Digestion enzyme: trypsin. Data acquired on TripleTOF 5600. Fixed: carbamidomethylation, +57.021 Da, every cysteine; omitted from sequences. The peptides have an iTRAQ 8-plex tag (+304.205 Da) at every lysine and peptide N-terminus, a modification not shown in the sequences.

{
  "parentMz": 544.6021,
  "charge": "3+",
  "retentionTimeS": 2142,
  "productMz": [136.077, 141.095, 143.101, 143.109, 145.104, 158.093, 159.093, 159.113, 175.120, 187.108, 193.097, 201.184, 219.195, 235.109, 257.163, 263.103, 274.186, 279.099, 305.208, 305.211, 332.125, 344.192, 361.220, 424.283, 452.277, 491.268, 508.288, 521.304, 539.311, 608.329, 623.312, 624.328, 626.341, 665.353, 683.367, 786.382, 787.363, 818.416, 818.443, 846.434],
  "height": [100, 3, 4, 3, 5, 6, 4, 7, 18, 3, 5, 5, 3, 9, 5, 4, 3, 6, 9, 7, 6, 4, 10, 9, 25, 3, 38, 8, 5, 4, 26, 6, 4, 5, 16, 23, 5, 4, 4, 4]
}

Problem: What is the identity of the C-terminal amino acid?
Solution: R, that is, arginine.

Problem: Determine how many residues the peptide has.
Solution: It contains 11 residues.

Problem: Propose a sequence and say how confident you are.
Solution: FSSGYYDFSVR - 99%

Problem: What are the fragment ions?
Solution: imm(Y) 136.077, y4 508.288, y5 623.312, b1 452.277, y6 786.382, y1 175.120, b4 683.367, y3 361.220, internal FS 235.109, a1 424.283, b2-18 521.304, internal SV-28 159.113, intact tag 305.211, internal YD 279.099, y1-17 158.093, y2-17 257.163, b2 539.311, b4-18 665.353, b3-18 608.329, y3-17 344.192, internal DF 263.103, b3 626.341, b5 846.434, internal SV 187.108, y2 274.186, y4-17 491.268

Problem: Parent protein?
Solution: Dolichyl-diphosphooligosaccharide--protein glycosyltransferase subunit 2 (RPN2, A0ABI8AH34), residues 383 to 393.